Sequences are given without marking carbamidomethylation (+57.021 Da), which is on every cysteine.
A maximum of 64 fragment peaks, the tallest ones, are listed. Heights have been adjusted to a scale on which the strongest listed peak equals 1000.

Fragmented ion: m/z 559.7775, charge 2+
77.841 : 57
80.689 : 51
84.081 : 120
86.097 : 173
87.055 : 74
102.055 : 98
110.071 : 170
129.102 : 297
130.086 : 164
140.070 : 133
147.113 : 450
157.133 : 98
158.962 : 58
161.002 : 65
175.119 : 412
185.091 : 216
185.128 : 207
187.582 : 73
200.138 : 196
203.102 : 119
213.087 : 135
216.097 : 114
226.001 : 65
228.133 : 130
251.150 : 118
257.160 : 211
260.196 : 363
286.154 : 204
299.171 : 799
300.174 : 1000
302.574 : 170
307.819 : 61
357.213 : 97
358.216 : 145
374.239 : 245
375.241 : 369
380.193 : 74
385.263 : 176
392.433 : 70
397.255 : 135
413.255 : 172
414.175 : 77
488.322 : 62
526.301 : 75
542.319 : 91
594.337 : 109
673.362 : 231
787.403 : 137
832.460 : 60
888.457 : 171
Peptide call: ETTNFEHIK, probability 99%
Modified residues: none
Mass error: +0.1 ppm
Bond coverage: 7 of 8
Protein match: Glutathione S-transferase omega-like 2 (ASPBRDRAFT_59296, A0A1L9U5A7)
Observed mass: 1117.540 Da
Fragment annotation:
ion	m/z
y1	147.113
y2	260.196
y1-18	129.102
y5	673.362
imm L/I	86.097
y7	888.457
imm H	110.071
y1-17	130.086
y6	787.403
b2-18	213.087
y3	397.255
imm K-17	84.081
a2	203.102
a1	102.055
internal FEH	414.175
y4	526.301
internal EHI	380.193
imm N	87.055

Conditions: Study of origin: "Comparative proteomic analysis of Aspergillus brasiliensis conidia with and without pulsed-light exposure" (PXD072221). The sample is from Aspergillus brasiliensis CBS 101740. Sample details: strain: CBS 101740; material: conidia; treatment: pulsed light; dose: 1.24 J/cm2. Digestion protease: trypsin. Data acquired on Q Exactive HF.